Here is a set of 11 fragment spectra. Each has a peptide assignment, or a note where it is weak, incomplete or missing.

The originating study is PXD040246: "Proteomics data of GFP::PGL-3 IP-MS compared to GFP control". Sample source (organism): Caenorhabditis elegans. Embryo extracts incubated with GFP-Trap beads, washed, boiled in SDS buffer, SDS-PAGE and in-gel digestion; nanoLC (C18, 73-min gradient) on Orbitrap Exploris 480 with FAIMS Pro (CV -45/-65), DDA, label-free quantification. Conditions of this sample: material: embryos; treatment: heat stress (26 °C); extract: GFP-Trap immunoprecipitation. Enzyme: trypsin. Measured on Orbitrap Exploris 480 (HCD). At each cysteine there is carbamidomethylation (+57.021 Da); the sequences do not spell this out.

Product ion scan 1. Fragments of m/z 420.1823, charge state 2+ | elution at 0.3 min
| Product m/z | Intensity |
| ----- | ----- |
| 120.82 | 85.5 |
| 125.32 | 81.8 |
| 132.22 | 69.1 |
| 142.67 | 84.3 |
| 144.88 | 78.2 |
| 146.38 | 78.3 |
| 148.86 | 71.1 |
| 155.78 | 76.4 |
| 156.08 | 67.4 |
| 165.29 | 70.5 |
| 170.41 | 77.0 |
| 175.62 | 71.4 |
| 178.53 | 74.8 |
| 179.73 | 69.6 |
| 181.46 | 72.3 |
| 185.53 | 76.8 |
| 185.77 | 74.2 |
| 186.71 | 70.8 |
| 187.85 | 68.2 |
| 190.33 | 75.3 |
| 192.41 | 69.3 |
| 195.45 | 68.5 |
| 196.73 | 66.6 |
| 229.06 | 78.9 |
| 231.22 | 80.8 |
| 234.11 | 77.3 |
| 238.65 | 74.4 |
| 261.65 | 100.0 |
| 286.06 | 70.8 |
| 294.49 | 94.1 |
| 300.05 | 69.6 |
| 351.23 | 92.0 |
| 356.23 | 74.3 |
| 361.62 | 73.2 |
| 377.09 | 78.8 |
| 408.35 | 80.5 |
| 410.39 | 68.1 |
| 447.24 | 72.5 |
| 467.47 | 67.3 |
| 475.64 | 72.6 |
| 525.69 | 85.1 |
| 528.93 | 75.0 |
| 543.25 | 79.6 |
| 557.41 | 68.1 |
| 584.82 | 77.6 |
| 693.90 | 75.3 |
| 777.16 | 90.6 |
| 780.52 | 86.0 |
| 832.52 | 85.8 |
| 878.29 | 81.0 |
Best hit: unidentified

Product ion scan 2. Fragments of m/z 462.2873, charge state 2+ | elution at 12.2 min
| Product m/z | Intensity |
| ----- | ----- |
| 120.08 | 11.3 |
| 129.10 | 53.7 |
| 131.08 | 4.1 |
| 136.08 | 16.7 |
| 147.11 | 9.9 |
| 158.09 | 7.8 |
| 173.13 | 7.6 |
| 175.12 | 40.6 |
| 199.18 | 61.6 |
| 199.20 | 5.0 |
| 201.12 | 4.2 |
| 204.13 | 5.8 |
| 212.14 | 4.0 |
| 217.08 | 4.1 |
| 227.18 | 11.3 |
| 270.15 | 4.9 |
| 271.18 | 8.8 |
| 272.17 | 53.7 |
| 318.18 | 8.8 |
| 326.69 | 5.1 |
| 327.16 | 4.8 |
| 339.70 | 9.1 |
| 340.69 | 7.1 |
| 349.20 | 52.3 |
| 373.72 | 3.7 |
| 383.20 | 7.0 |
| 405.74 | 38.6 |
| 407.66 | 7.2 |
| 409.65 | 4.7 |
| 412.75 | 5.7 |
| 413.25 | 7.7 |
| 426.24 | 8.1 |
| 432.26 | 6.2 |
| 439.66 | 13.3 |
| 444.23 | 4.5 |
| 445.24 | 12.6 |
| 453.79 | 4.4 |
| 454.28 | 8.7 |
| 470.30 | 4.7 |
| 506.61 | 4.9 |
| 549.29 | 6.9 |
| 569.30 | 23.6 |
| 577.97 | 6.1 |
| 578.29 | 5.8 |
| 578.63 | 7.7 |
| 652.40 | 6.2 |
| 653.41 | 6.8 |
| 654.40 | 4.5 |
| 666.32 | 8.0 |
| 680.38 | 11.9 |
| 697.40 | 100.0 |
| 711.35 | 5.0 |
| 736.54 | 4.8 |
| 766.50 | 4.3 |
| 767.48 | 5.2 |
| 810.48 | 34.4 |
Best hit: no confident match

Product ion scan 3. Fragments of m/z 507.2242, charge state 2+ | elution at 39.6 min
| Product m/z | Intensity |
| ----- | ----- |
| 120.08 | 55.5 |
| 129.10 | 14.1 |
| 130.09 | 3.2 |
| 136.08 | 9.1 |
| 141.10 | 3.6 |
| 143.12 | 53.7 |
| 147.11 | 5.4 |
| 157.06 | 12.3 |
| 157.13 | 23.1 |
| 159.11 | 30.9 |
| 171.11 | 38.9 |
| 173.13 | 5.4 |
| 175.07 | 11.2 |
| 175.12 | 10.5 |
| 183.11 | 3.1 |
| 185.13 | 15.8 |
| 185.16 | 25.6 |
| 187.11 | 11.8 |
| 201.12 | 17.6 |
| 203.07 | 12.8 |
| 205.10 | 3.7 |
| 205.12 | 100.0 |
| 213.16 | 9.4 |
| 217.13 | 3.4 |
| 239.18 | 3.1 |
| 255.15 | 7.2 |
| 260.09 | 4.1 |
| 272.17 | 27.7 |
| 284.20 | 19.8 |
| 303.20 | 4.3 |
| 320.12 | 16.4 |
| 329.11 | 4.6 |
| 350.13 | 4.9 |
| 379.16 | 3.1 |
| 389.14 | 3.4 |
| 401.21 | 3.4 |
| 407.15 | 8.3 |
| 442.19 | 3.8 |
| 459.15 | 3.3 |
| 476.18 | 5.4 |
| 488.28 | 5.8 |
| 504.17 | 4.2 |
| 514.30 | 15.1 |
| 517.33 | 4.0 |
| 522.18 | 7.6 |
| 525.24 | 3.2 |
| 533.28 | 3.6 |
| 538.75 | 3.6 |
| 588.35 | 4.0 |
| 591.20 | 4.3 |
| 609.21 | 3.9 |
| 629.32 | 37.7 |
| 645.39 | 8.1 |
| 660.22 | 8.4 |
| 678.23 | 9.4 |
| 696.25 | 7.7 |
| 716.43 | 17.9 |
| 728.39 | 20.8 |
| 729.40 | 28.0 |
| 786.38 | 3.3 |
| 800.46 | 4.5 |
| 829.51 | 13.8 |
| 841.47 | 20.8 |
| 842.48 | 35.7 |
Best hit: SDFGDSSISV (good)
Modifications: none | Calculated mass: 1012.4349 Da | Mass error: -1.1 ppm
What each peak is:
120.08,F immonium
175.07,a2
187.11,y2-18
203.07,b2
205.12,y2
260.09,int GDS
320.12,int DFG
350.13,b3
379.16,a4
389.14,b4-18
407.15,b4
504.17,b5-18
522.18,b5
591.20,b6-18
609.21,b6
678.23,b7-18
696.25,b7

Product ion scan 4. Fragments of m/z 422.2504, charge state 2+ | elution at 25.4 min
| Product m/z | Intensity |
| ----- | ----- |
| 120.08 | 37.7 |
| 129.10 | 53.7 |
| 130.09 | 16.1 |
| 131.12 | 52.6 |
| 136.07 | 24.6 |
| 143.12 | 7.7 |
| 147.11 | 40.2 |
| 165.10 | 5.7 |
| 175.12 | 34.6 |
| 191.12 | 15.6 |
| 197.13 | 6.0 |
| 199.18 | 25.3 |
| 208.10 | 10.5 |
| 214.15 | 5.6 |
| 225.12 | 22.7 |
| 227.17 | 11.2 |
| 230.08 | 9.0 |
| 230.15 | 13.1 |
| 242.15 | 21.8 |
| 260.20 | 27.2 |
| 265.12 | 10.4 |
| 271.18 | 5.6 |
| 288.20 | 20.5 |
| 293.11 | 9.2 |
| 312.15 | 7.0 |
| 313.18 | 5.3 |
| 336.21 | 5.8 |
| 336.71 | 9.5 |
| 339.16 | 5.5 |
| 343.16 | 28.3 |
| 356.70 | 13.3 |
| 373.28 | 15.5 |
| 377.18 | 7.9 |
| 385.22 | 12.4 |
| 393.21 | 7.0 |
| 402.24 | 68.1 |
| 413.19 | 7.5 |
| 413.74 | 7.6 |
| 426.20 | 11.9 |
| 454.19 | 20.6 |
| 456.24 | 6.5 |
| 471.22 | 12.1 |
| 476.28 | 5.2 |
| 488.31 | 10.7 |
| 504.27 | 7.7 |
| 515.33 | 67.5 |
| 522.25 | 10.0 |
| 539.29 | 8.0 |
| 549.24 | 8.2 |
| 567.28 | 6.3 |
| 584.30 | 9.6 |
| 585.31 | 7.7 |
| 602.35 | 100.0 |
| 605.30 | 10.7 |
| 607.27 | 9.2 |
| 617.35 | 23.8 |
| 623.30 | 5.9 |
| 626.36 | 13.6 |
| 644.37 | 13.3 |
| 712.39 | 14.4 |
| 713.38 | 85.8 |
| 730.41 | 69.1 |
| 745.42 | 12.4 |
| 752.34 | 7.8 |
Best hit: LQNDLLK (tentative); or IQNDILK (tentative)
The sequence fits with Ile and with Leu.
What each peak is for the first candidate:
129.10,y1-18
130.09,y1-17
147.11,y1
199.18,int LL-28
214.15,a2
225.12,b2-17
227.17,int LL
230.08,int ND
242.15,b2
260.20,y2
339.16,b3-17
343.16,int NDL
356.70,y6-18^2
373.28,y3
413.74,precursor-17^2
454.19,b4-17
471.22,b4
488.31,y4
567.28,b5-17
584.30,b5
585.31,y5-17
602.35,y5
712.39,y6-18
713.38,y6-17
730.41,y6

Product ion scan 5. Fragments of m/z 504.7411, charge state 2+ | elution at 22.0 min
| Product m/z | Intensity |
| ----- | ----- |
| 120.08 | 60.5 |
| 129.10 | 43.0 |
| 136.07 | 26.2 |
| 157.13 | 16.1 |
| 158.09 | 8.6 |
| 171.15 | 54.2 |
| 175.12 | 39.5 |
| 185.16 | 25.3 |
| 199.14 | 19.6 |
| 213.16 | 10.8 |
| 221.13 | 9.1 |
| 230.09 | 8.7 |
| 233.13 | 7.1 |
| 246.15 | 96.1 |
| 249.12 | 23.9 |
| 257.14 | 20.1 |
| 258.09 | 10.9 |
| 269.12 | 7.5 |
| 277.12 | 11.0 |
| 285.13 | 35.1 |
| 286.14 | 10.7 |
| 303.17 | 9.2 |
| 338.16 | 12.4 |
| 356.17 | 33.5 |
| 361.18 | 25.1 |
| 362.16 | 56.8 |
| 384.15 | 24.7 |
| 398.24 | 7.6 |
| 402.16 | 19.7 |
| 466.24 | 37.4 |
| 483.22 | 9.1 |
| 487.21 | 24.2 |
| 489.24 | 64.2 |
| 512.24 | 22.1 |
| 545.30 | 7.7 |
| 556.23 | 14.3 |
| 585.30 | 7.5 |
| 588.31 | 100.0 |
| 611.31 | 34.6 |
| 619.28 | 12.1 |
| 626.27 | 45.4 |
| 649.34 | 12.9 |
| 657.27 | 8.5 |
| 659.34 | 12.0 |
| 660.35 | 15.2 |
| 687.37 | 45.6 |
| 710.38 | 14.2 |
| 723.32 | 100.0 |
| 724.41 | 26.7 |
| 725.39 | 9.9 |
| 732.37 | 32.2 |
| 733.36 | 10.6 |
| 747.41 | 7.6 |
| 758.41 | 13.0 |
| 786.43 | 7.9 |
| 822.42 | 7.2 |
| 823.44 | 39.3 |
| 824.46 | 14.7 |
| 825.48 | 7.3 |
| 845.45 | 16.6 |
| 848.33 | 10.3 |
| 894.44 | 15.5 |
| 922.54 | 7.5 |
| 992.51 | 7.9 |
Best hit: FEIDSNGAR (fair)
What each peak is:
120.08,F immonium
158.09,y1-17
175.12,y1
246.15,y2
249.12,a2
277.12,b2
303.17,y3
487.21,b4-18
619.28,y6
732.37,y7

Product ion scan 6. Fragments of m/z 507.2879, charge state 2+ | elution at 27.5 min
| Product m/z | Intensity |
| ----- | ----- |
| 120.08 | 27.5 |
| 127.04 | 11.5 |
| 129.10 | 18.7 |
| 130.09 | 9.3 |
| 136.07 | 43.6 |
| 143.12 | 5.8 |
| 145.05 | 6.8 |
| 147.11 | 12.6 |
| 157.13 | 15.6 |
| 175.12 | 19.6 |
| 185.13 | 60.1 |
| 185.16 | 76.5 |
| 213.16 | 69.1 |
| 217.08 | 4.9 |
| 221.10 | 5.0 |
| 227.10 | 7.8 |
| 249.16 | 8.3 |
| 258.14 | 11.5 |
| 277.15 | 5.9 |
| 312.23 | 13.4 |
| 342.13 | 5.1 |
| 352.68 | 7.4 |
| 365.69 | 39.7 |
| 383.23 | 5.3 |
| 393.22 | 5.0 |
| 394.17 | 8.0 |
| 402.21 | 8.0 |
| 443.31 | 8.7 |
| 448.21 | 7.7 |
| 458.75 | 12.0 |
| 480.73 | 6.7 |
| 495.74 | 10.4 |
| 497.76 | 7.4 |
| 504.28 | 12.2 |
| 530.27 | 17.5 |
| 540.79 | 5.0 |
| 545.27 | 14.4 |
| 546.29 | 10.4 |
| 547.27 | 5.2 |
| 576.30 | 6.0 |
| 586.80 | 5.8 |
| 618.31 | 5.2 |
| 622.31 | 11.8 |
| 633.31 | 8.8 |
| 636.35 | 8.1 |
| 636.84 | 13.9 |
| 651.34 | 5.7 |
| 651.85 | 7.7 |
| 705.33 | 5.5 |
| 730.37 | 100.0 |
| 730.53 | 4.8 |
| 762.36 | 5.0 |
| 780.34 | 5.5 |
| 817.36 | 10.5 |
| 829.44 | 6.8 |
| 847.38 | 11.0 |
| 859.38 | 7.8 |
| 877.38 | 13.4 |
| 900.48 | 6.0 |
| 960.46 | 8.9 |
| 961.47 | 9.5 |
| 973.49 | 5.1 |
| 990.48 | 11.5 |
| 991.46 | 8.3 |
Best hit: LAVPETVER (good)
Modifications: none | Calculated mass: 1012.5553 Da | Mass error: +5.9 ppm
What each peak is:
157.13,a2
175.12,y1
185.13,b2
365.69,y6^2
504.28,y4
633.31,y5
730.37,y6
829.44,y7
900.48,y8

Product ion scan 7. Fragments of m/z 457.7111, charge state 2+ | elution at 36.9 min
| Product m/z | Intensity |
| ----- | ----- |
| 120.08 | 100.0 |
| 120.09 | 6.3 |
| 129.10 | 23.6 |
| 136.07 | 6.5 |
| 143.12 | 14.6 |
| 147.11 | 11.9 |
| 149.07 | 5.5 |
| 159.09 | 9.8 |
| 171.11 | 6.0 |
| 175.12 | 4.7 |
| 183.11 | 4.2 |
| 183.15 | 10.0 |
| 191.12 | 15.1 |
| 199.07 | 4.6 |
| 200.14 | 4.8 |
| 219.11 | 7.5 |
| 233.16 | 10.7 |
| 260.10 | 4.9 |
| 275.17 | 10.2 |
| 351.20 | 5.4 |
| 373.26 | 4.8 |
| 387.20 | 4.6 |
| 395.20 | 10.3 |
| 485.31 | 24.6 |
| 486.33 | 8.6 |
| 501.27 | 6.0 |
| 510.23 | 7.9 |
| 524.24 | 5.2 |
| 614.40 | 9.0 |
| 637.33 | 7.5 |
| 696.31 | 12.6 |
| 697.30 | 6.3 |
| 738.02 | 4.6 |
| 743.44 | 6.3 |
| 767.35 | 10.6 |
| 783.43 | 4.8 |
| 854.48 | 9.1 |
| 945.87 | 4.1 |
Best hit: FAWDGYR (good)
Modifications: none | Calculated mass: 913.4083 Da | Mass error: -0.7 ppm
What each peak is:
120.08,F immonium
136.07,Y immonium
159.09,W immonium
175.12,y1
191.12,a2
219.11,b2
395.20,y3
510.23,y4
696.31,y5
767.35,y6

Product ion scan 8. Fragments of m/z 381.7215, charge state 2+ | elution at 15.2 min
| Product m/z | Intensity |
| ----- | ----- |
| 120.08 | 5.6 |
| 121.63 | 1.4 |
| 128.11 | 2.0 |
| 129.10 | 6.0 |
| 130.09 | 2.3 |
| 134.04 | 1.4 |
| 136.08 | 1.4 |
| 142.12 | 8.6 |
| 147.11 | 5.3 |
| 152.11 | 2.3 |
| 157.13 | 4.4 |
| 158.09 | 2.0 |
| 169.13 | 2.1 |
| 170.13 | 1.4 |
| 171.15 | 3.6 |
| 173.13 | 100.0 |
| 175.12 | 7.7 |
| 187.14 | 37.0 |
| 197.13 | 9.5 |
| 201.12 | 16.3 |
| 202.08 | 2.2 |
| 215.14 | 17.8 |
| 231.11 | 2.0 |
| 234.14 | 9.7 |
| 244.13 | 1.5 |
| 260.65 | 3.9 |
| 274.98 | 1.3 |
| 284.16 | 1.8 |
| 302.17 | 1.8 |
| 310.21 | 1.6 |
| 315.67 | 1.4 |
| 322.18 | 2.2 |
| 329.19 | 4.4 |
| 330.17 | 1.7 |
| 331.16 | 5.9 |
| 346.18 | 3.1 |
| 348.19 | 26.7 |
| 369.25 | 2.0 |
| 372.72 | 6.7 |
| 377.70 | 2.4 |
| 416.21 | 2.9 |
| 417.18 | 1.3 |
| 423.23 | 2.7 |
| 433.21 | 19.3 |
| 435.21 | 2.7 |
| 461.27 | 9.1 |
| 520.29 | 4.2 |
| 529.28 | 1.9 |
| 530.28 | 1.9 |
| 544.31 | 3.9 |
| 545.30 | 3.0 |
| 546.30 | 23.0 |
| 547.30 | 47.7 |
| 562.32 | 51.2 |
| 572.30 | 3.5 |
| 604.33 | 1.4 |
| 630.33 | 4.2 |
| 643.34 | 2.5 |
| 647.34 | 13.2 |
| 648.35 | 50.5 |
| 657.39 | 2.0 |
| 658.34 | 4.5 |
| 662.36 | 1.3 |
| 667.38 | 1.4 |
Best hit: SLTINSK (good)
Modifications: none | Calculated mass: 761.4283 Da | Mass error: +0.2 ppm
What each peak is:
129.10,y1-18
130.09,y1-17
147.11,y1
173.13,a2
187.14,int LT-28
197.13,int LT-18
201.12,b2
202.08,int NS
215.14,int LT
234.14,y2
284.16,b3-18
302.17,b3
330.17,y3-18
331.16,y3-17
348.19,y3
372.72,precursor-18^2
461.27,y4
544.31,y5-18
562.32,y5
657.39,y6-18

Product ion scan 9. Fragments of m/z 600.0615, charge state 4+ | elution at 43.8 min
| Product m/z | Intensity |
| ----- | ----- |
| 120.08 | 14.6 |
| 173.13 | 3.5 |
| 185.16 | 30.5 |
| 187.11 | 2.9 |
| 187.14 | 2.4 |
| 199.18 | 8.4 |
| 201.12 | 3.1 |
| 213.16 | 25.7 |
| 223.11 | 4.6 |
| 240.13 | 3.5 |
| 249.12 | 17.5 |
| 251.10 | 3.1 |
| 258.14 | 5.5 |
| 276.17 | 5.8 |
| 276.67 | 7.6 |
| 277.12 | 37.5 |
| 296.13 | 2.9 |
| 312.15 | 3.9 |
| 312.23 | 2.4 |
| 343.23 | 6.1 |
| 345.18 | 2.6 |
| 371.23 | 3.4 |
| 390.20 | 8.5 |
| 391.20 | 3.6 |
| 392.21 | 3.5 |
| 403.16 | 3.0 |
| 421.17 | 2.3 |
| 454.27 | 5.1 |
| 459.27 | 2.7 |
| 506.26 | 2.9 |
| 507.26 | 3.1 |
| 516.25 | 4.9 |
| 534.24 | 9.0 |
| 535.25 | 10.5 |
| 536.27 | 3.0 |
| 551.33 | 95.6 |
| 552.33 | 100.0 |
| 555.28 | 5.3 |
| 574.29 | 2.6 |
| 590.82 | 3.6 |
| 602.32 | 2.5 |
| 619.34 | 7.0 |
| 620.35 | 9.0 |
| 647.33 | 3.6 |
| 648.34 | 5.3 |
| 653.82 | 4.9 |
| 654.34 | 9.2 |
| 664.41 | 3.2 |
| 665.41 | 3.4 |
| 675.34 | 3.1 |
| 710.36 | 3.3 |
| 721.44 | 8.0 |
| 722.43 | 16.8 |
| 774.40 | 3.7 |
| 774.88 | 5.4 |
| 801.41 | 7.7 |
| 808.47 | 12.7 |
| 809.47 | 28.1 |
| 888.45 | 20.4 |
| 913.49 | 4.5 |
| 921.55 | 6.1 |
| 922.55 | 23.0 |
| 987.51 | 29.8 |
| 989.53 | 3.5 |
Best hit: no reliable match

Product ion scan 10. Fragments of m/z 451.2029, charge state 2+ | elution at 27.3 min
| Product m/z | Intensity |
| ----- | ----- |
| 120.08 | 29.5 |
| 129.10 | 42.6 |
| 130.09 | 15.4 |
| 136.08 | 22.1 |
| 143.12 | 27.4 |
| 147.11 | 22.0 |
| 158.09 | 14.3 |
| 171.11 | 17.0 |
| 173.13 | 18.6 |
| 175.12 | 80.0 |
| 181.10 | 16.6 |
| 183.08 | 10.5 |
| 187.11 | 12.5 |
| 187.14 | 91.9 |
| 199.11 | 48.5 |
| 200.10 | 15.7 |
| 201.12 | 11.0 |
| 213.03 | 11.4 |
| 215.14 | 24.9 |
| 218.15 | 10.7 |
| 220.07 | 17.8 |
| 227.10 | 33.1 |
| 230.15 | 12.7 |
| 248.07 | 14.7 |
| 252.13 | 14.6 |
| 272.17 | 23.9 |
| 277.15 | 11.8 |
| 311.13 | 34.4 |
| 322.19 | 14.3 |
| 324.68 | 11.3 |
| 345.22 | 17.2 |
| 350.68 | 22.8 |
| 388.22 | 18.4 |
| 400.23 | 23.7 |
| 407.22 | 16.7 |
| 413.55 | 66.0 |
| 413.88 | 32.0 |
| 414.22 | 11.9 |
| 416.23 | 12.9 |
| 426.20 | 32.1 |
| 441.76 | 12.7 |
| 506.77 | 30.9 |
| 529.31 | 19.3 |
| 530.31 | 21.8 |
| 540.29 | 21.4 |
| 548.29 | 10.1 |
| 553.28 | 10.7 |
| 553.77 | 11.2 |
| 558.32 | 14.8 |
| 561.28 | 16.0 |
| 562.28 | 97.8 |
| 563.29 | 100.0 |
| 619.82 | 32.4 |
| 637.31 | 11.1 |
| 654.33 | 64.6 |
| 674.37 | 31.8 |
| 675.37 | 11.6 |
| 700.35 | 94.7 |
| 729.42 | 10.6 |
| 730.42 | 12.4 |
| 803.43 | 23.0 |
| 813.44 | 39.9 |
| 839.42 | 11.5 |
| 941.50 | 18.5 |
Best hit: SCNAFFR (tentative)
What each peak is:
120.08,F immonium
158.09,y1-17
175.12,y1
220.07,a2
248.07,b2
322.19,y2
540.29,y4
637.31,y5-17
654.33,y5

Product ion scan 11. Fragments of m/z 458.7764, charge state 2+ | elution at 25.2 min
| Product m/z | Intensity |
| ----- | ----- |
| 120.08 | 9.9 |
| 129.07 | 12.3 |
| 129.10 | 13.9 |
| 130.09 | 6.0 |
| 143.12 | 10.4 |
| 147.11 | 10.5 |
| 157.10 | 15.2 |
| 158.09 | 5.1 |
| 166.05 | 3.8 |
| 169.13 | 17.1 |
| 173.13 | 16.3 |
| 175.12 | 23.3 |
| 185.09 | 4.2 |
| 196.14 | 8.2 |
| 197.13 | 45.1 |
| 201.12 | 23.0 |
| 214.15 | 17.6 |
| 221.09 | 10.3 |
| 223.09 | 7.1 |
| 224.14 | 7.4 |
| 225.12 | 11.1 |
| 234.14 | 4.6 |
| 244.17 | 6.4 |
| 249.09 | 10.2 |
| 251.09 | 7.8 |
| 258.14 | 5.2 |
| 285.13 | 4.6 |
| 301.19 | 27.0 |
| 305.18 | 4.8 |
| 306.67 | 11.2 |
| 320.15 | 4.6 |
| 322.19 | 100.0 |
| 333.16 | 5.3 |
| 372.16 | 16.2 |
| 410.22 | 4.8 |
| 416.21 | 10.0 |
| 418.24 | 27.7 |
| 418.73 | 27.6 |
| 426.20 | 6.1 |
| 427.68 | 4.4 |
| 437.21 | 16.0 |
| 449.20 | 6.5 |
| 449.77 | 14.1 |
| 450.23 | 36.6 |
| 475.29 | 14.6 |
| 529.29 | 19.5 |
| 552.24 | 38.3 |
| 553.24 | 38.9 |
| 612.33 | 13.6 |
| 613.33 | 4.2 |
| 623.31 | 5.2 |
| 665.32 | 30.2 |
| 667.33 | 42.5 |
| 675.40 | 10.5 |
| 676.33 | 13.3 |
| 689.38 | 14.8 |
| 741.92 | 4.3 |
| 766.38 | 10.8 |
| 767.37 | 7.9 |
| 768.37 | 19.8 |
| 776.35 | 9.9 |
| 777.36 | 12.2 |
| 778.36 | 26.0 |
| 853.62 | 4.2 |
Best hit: QITVGIASK (good)
Modifications: none | Calculated mass: 915.5389 Da | Mass error: -0.7 ppm
What each peak is:
129.10,y1-18
130.09,y1-17
147.11,y1
201.12,y4-17^2
214.15,a2
224.14,b2-18
225.12,b2-17
234.14,y2
305.18,y3
449.77,precursor-18^2
475.29,y5
675.40,y7